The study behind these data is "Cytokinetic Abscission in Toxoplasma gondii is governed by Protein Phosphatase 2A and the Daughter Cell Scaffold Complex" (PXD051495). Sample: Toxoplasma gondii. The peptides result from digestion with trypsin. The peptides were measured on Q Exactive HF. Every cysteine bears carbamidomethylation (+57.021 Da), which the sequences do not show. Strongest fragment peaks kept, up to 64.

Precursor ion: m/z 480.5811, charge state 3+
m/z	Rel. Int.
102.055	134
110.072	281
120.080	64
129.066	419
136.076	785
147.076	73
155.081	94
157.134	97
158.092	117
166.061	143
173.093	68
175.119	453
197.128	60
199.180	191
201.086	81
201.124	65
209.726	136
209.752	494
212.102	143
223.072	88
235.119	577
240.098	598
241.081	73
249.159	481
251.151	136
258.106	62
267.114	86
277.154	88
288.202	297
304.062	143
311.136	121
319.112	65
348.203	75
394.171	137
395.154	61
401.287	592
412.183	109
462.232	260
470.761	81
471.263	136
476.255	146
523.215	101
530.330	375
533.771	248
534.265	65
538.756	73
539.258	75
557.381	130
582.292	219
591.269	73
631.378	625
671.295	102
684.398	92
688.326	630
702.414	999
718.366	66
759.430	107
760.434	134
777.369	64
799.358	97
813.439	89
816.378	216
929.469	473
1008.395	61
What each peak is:
immonium E	102.055
immonium H	110.072
immonium Y	136.076
y1-NH3	158.092
y1	175.119
a2	249.159
b2	277.154
internal PHL	348.203
y4	462.232
y9 2+	533.771
y10 2+	582.292
y5	591.269
y6-NH3	671.295
y6	688.326
y7-NH3	799.358
y7	816.378
y8	929.469
Leading candidate: IYPHLQPESAER [99%]
Mods: none; Elemental formula: C64H98N18O20; Calculated monoisotopic mass: 1438.7205 Da; Explained intensity: 35%; Bond coverage: 8 of 11; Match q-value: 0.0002; Source protein: Tsp1 domain TSP12 (Precursor),related protein (TGME49_279420, S8G720)